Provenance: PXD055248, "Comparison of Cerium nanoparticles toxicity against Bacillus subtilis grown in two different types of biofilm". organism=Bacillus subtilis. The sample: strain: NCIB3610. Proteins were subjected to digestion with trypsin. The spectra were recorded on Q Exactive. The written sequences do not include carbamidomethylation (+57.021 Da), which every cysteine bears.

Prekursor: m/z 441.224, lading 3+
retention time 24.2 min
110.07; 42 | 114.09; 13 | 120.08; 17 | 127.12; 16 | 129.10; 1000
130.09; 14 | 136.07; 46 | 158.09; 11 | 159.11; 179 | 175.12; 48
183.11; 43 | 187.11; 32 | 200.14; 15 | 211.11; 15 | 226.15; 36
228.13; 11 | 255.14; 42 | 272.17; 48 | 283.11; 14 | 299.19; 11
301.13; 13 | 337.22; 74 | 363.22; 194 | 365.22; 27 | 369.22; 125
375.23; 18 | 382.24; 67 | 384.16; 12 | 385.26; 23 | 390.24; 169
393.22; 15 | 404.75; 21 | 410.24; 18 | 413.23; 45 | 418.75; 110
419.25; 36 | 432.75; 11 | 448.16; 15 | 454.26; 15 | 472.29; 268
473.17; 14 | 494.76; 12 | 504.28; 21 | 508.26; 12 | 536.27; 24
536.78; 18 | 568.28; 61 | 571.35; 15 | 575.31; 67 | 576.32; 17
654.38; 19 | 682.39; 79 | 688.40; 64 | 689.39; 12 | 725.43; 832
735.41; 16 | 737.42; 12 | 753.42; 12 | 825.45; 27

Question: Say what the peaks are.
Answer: y1 = 175.12; y3 = 375.23; y4 = 504.28; y5 = 575.31; y6 = 688.40; y7 = 825.45; y7++ = 413.23; y8++ = 494.76; y9++ = 568.28; b2 = 187.11; y1-NH3 = 158.09; a2 = 159.11; immonium H = 110.07; immonium Y = 136.07

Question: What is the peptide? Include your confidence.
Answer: SVM(ox)YHLAESLR
Posterior probability: 99%

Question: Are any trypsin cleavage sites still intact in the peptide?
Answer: None.